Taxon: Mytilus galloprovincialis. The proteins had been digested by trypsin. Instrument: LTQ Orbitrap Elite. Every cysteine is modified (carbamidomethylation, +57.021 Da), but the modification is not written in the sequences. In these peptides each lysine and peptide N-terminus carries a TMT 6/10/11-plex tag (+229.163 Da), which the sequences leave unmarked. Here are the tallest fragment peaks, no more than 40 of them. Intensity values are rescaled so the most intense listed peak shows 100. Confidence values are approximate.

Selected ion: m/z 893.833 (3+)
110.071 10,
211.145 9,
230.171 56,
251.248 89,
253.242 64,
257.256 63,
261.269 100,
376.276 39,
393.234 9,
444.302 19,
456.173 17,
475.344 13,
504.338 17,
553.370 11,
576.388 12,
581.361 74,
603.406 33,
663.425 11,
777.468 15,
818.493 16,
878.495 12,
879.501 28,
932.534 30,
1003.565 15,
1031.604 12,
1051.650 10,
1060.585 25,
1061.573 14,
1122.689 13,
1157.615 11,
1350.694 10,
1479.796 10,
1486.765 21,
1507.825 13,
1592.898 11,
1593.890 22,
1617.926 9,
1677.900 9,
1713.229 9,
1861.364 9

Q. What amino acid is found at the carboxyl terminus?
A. Lysine, symbol K.

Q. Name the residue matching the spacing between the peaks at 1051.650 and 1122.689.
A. Subtraction gives 71.039, which matches the residue mass of alanine (A) (71.037).

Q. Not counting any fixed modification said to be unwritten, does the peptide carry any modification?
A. None.

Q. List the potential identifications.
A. TIHPLFLAAPDNEVNSQVQK
Estimated confidence: almost certain

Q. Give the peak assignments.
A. b3+ = 581.361; intact tag = 230.171; y1+ = 376.276; y3+ = 603.406; y6+ = 932.534; y11+ = 1486.765; b2+ = 444.302; internal-PDNE = 456.173; y2+ = 504.338; y5+ = 818.493; b8+ = 1122.689; y7+ = 1031.604; a3+ = 553.370; imm. H = 110.071; b7+ = 1051.650

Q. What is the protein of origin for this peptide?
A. Kinesin motor domain-containing protein (MGAL_10B007599, A0A8B6G546), residues 1284 to 1303; number of other genes with the same peptide: 1.